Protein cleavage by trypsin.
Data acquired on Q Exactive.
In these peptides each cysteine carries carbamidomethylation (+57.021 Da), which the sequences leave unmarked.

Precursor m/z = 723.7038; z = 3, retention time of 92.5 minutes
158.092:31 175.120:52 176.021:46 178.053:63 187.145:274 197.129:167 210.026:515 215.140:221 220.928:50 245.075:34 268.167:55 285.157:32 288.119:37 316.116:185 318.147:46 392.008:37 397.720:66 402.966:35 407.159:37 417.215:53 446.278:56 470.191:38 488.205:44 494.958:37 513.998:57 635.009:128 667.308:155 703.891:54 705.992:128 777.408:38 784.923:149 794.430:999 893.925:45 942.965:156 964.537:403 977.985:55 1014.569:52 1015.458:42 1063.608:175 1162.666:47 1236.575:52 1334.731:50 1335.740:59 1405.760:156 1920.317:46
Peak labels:
175.120  y1+
446.278  y4+
794.430  y7+
397.720  y7++
964.537  y9+
1063.608  y10+
1162.666  y11+
1334.731  y13+
1405.760  y14+
784.923  y15++
977.985  y19++
215.140  b2+
158.092  y1-NH3+
777.408  y7-NH3+
197.129  b2-H2O+
268.167  b3-H2O+
187.145  a2+
288.119  internal TAD
316.116  internal ADE
407.159  internal YAGD
1335.740  y13+ M+1
Peptide: ITADEAYAGDVVGIPNHGTLR
Confidence: 0.99
Other candidates: none
Backbone bonds with an ion: 10 of 20 | Residues whose order the peaks leave open: I1-T2, A3-A6, G9-D10, G13-I14, P15-H17, G18-L20